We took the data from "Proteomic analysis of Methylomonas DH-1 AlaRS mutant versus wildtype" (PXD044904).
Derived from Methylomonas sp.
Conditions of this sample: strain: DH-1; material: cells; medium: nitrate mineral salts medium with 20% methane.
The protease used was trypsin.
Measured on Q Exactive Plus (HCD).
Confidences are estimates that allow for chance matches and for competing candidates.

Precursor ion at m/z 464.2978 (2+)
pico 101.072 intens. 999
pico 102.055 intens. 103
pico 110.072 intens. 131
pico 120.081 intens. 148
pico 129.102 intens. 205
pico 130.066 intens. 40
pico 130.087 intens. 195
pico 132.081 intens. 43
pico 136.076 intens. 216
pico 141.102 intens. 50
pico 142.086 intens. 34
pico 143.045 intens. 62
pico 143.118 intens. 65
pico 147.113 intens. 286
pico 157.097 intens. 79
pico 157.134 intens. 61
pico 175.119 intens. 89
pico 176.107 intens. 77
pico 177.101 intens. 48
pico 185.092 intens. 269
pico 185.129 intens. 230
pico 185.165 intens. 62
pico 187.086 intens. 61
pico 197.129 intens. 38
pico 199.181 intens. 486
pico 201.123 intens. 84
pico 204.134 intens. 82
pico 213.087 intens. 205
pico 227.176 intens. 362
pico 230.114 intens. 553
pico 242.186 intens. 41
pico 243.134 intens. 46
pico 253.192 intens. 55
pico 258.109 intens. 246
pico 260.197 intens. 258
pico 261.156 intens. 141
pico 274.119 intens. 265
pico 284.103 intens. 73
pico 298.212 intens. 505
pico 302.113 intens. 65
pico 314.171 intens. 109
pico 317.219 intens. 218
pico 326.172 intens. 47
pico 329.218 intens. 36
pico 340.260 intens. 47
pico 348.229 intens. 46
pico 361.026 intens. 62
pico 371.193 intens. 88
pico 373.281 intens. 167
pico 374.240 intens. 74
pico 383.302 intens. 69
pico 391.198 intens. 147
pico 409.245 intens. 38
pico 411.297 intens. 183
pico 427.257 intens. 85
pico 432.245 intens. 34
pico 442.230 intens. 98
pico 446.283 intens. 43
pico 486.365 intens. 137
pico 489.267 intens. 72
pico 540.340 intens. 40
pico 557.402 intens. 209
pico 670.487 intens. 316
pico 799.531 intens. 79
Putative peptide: (cam)-AELALLLK
Confidence: highly likely
Formula: C43H78N10O12 | Calculated mass: 926.5801 Da | Matched intensity: 52% | Measured neutral mass: 926.581 Da | Order taken from the database: none
Matched peaks: y1 +K (147.113) | y2 +L (260.197) | y3 +L (373.281) | y4 +L (486.365) | y5 +A (557.402) | y6 +L (670.487) | y7 +E (799.531) | b2 +(cam)-AE (258.109) | b3 +L (371.193) | b4 +A (442.230) | y1-H2O (129.102) | y1-NH3 (130.087) | y2-H2O (242.186) | a1 (101.072) | a2 (230.114) | internal LAL (298.212) | internal ELA (314.171) | internal LLL (340.260) | internal LALL (411.297) | internal ELAL (427.257) | imm. E (102.055)